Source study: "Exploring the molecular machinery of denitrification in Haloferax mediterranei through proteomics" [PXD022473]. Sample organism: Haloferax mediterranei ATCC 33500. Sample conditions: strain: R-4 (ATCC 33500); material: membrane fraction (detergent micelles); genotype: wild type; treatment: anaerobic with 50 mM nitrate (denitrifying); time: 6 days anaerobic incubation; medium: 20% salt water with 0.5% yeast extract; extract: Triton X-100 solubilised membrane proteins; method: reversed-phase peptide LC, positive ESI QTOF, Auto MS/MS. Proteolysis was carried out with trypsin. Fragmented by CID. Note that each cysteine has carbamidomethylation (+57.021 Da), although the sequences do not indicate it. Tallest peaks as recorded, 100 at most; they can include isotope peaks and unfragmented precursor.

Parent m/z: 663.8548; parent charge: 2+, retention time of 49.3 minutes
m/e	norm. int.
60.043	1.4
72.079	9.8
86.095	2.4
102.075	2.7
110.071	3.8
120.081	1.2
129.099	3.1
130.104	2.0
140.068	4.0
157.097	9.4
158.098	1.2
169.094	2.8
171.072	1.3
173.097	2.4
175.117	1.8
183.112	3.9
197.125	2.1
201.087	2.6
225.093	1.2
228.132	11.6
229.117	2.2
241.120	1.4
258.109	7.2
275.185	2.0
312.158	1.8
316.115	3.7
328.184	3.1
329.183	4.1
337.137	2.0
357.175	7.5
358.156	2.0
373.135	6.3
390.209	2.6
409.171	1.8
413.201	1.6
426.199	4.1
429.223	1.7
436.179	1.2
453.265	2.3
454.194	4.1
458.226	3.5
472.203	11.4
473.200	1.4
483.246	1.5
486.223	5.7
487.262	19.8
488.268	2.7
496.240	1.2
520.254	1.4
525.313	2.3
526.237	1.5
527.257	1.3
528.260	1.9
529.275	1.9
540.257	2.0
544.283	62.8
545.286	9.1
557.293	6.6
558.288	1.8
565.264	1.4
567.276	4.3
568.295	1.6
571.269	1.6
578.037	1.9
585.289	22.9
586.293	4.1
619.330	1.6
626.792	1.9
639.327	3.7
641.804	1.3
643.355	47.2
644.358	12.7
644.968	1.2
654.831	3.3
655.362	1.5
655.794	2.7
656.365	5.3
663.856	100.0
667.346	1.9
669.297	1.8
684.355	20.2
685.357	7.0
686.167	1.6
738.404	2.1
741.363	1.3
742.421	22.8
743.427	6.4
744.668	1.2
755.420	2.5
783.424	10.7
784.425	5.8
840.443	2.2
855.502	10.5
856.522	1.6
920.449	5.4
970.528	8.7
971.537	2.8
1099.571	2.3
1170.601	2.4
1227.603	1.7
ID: VGAEDLVVGPNTR
Probability: 99%
Modified residues: none; Elemental formula: C56H95N17O20; Calculated mass: 1325.6939 Da; Precursor error: +0.8 ppm; Matched intensity: 79%; Bonds covered: 10 of 12; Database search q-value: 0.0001; Order taken from the database: V1-G2, N11-T12
Peaks accounted for: y1 (175.117), y3 (390.209), y4 (487.262), y5 (544.283), y6 (643.355), y7 (742.421), y8 (855.502), y9 (970.528), y10 (1099.571), y11 (1170.601), b2 (157.097), b3 (228.132), b4 (357.175), b5 (472.203), b6 (585.289), b7 (684.355), b8 (783.424), b9 (840.443), y5-NH3 (527.257), b5-H2O (454.194), b6-H2O (567.276), a4 (329.183), a6 (557.293), parent++ (663.856), int AE (201.087), int DL (229.117), int GAE (258.109), int AED (316.115), int DLV (328.184), int GAED (373.135), imm. V (72.079), imm. L/I (86.095), b2 13C (158.098), y4 13C (488.268), y5 13C (545.286), b6 13C (586.293), y6 13C (644.358), b7 13C (685.357), y7 13C (743.427), b8 13C (784.425), y9 13C (971.537)